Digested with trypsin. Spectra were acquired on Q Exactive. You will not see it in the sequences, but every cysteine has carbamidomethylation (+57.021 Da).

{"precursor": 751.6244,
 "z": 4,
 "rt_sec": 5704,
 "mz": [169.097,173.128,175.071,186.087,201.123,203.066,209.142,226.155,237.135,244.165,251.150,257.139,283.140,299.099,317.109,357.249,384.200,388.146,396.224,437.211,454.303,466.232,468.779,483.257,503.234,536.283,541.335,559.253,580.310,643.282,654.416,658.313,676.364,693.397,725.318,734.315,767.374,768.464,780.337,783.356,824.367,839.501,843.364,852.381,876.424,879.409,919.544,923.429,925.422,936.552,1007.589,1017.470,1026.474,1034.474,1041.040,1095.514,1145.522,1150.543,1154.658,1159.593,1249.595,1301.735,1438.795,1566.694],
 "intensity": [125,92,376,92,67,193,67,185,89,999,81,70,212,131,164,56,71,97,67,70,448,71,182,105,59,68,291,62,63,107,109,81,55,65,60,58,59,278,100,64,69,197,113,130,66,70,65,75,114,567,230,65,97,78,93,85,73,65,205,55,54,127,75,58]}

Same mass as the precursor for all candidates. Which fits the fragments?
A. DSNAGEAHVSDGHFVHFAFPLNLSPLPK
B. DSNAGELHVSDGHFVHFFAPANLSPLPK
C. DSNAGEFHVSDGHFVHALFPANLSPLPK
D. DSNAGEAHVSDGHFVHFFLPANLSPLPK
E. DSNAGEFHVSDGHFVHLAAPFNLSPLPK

Option B, DSNAGELHVSDGHFVHFFAPANLSPLPK. For the b and y ions, the match counts are 9 for A, 22 for B, 13 for C, 13 for D and 11 for E.

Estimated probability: 99%
Interpreted peaks:
| m/z | ion |
|---|---|
| 169.097 | int. AP |
| 173.128 | int. LS-CO |
| 175.071 | a2 |
| 186.087 | int. NA |
| 201.123 | int. LS |
| 203.066 | b2 |
| 209.142 | int. HV-CO |
| 226.155 | y2-H2O |
| 237.135 | int. HV |
| 244.165 | y2 |
| 251.150 | int. LH |
| 283.140 | int. PAN |
| 299.099 | b3-H2O |
| 317.109 | b3 |
| 357.249 | y3 |
| 388.146 | b4 |
| 396.224 | int. PANL |
| 437.211 | int. GELH |
| 454.303 | y4 |
| 468.779 | y9++ |
| 483.257 | int. PANLS |
| 541.335 | y5 |
| 580.310 | int. PANLSP |
| 654.416 | y6 |
| 725.318 | b14-NH3++ |
| 768.464 | y7 |
| 783.356 | b15++ |
| 824.367 | b8 |
| 839.501 | y8 |
| 843.364 | b16-NH3++ |
| 923.429 | b9 |
| 925.422 | b17++ |
| 936.552 | y9 |
| 1007.589 | y10 |
| 1034.474 | b19++ |
| 1041.040 | y19++ |
| 1154.658 | y11 |
| 1301.735 | y12 |
| 1438.795 | y13 |